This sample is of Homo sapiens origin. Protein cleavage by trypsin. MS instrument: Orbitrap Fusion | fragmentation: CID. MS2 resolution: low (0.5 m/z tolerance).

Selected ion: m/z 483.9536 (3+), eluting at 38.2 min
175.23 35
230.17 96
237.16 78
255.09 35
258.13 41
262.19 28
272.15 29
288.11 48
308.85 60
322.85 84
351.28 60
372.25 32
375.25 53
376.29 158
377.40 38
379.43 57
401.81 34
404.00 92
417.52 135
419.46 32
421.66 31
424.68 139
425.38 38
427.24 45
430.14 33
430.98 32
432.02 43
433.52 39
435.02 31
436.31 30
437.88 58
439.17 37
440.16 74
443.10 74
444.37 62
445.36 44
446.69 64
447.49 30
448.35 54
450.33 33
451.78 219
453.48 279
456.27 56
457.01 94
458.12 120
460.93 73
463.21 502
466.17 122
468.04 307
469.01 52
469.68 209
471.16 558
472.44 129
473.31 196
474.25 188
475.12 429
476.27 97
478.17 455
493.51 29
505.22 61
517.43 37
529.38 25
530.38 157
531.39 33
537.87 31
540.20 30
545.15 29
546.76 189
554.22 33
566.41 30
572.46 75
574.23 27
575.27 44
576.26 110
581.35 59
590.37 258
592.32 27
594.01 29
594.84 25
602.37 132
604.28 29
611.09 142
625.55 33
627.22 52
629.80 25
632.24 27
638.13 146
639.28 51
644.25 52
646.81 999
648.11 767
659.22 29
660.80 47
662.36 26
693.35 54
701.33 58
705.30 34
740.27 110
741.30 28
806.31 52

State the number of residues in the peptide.
The peptide has 8 residues.

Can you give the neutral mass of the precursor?
1448.839 Da [(m/z − 1.00728) × 3].

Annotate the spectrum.
b3++ 322.85
y1 376.29
y1 M+1 377.40
y5++ 404.00
b5-H2O++ 451.78
y6++ 468.04
y2 473.31
p-H2O+++ 478.17
y3 530.38
y3 M+1 531.39
y7++ 546.76
y4 693.35

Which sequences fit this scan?
(tmt)-ERELYGPK(tmt) (almost certain)

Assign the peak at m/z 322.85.
Peak at m/z 322.85, assigned b3++: the first 3 residues (ERE), charge 2+.

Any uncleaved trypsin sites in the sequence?
Yes: after R2 (1 in all).